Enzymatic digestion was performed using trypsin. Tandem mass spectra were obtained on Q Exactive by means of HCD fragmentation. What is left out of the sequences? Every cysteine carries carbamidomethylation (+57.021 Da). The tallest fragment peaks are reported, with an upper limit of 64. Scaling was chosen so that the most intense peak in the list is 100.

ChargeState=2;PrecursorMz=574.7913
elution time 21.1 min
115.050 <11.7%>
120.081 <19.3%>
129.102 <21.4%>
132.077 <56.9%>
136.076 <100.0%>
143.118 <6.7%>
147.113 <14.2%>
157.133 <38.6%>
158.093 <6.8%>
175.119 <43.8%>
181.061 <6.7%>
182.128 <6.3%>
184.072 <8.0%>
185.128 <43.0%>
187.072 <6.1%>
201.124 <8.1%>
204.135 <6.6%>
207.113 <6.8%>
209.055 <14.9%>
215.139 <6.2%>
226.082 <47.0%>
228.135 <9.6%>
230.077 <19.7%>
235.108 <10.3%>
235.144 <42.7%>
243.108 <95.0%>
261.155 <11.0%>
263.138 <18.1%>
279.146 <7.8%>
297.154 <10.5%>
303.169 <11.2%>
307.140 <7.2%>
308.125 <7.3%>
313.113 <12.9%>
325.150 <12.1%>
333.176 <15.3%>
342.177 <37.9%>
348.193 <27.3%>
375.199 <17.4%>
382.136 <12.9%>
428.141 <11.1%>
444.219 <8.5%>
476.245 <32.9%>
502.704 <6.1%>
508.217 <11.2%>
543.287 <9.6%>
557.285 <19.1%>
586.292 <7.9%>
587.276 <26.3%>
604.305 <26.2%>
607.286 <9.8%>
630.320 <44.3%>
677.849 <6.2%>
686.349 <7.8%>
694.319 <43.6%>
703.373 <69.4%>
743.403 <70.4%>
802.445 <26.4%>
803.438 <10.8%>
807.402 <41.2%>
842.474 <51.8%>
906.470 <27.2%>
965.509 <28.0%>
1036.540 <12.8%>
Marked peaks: 175.119 y1 +R, 508.217 y4 +M[Oxidation]AD, 607.286 y5 +V, 694.319 y6 +S, 807.402 y7 +L, 906.470 y8 +V, 243.108 b2 +NQ, 342.177 b3 +V, 158.093 y1-NH3, 444.219 y4-CH4SO, 543.287 y5-CH4SO, 630.320 y6-CH4SO, 743.403 y7-CH4SO, 842.474 y8-CH4SO, 226.082 b2-NH3, 325.150 b3-NH3
Top hit: NQVLSVM[Oxidation]ADR
Probability: 99%
Mods: oxidation on M7; Formula: C46H81N15O17S; Calculated mass: 1147.5656 Da; Bond coverage: 6 of 9